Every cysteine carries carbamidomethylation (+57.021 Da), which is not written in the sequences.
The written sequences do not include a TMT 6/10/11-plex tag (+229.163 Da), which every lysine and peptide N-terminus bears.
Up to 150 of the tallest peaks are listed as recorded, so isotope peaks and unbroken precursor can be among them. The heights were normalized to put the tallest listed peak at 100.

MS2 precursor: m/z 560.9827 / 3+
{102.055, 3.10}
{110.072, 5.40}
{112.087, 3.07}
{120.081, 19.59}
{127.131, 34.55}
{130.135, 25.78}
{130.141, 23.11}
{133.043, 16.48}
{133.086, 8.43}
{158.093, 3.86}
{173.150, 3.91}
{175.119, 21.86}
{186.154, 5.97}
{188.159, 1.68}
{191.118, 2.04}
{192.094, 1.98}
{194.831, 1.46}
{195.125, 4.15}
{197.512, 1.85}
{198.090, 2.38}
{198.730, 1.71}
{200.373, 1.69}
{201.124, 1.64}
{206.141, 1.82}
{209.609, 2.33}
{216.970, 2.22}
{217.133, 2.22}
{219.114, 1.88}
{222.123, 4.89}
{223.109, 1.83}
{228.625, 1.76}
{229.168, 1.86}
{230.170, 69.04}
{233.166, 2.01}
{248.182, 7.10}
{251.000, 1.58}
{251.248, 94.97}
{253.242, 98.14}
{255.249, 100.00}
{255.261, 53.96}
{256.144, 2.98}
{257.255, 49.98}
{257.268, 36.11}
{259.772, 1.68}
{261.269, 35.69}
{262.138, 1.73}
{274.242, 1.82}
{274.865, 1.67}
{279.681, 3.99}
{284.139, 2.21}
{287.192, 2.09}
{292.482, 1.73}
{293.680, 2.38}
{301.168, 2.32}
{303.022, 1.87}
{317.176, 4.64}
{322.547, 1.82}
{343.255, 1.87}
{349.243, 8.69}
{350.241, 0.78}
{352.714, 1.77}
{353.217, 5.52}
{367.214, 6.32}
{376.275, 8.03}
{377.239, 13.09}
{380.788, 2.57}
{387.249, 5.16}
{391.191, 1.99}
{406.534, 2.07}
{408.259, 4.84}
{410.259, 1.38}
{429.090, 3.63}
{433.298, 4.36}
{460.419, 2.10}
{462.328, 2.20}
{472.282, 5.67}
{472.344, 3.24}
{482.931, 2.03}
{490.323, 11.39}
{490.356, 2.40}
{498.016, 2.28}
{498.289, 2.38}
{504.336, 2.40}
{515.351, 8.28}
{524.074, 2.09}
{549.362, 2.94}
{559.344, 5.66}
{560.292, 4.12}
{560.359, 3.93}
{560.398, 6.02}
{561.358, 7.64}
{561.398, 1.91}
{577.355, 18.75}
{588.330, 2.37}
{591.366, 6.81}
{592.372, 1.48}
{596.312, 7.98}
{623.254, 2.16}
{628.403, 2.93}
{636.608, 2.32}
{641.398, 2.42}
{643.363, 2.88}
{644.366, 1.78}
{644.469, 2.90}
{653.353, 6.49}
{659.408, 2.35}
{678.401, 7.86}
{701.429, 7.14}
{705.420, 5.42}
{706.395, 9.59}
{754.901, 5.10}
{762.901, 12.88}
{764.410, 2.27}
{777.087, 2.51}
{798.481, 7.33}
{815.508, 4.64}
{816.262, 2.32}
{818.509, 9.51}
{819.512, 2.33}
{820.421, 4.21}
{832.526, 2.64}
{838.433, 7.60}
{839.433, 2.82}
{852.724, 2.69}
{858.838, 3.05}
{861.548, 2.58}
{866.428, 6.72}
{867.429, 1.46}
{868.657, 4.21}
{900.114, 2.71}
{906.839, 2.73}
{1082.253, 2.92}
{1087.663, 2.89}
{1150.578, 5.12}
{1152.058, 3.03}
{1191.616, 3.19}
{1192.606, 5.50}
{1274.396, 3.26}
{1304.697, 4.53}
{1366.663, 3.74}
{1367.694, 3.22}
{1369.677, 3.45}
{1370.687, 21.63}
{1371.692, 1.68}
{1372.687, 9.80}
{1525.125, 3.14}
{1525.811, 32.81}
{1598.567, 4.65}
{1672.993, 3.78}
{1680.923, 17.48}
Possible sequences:
* FLSECPWKR 0.99
Mods: only the fixed ones | Elemental formula: C72[13C]8H123N17[15N]2O18S | Theoretical neutral mass: 1679.9223 Da | Matched intensity: 30% | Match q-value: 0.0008 | Neutral mass: 1679.926 Da | Order not fixed by the main ion series: P6-K8
Annotation: [(175.119, "y1"), (815.508, "y4"), (408.259, "y4²⁺"), (1191.616, "y7"), (596.312, "y7²⁺"), (1304.697, "y8"), (377.239, "b1"), (490.323, "b2"), (577.355, "b3"), (706.395, "b4"), (866.428, "b5"), (158.093, "y1-NH3"), (515.351, "y2-NH3"), (701.429, "y3-NH3"), (798.481, "y4-NH3"), (559.344, "b3-H2O"), (349.243, "a1"), (462.328, "a2"), (549.362, "a3"), (678.401, "a4"), (838.433, "a5"), (1680.923, "p"), (102.055, "imm. E"), (112.087, "imm. R-NH3"), (120.081, "imm. F"), (133.043, "imm. C(cam)"), (230.170, "tag ion"), (127.131, "reporter"), (130.135, "reporter"), (130.141, "reporter"), (839.433, "a5 isotope"), (867.429, "b5 isotope")]

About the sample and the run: The sample was sourced from Cyprinodon variegatus. Recorded for this sample: run type: fraction series; material: liver; sex: male; TMT mix: 5 ethinyl estradiol 100 ng/L pools and 5 solvent control (DMSO) pools; time: 7 days exposure. The digest was prepared with trypsin. Acquisition instrument: LTQ Orbitrap Elite.